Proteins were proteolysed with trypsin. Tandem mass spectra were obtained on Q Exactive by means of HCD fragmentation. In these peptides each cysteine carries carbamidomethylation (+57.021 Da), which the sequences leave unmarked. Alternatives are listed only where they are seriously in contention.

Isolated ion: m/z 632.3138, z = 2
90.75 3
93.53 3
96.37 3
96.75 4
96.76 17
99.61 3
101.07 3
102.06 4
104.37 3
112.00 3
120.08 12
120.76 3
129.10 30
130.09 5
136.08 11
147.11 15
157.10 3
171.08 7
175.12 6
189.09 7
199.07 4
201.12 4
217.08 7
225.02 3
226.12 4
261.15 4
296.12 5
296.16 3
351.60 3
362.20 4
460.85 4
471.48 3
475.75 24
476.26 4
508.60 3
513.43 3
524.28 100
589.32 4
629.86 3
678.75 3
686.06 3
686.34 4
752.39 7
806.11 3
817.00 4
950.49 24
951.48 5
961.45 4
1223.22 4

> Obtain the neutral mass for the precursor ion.
From (m/z − 1.00728) × 2 we get 1262.613 Da.

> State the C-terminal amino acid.
Lysine (K).

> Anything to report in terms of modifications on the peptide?
Negative.

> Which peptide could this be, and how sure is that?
{"ESPPTYNITNK": 0.99}

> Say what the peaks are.
  147.11 y1
  261.15 y2
  362.20 y3
  589.32 y5
  752.39 y6
  950.49 y8
  475.75 y8++
  524.28 y9++
  217.08 b2
  129.10 y1-H2O
  130.09 y1-NH3
  199.07 b2-H2O
  296.12 b3-H2O
  102.06 a1
  189.09 a2
  296.16 int PPT
  136.08 Imm-Y

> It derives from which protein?
V-type proton ATPase subunit a (TRIADDRAFT_63669, B3RPL7, Trichoplax adhaerens), residues 365 to 375.

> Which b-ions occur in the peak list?
b2.

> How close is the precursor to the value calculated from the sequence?
Calculation gives m/z 632.3144, hence an error of -1.0 ppm.